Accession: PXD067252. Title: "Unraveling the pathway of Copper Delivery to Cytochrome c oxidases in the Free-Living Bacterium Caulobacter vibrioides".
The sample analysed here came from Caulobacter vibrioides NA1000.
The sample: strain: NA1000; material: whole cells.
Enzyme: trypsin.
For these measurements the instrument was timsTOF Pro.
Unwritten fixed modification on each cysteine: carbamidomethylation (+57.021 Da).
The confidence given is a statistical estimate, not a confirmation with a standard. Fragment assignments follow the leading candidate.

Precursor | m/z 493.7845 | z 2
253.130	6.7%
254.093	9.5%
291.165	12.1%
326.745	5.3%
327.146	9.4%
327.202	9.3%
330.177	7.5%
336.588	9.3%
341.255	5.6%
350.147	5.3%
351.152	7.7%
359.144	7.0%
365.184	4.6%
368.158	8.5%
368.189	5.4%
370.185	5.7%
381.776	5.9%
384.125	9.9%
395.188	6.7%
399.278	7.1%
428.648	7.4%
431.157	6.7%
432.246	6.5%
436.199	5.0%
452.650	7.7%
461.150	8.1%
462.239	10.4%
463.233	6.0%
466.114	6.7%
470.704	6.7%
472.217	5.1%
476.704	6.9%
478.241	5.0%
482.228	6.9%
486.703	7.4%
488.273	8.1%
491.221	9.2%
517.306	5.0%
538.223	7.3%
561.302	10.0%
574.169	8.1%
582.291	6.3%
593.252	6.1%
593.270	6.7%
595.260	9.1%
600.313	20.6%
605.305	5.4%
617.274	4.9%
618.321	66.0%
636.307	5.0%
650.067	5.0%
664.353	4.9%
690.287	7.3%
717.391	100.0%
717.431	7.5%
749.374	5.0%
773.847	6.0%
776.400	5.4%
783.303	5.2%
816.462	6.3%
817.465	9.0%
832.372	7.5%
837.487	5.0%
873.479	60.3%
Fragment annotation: y_3 (291.165), y_4-H2O (330.177), y_5 (462.239), y_6 (561.302), y_7-H2O (600.313), y_7 (618.321), y_8 (717.391), y_9 (816.462), y_10 (873.479)
Call: IGVVGVNGSGK
Conf.: 0.99
Modifications: none; Elemental formula: C42H75N13O14; Calculated mass: 985.5556 Da; Mass error: -1.2 ppm; Matched intensity: 44%; Bond coverage: 7 of 10; Source protein: Energy-dependent translational throttle protein EttA (ettA, A0A0H3CA59); Location: 36-46; Organism: Caulobacter vibrioides; Measured neutral mass: 985.554 Da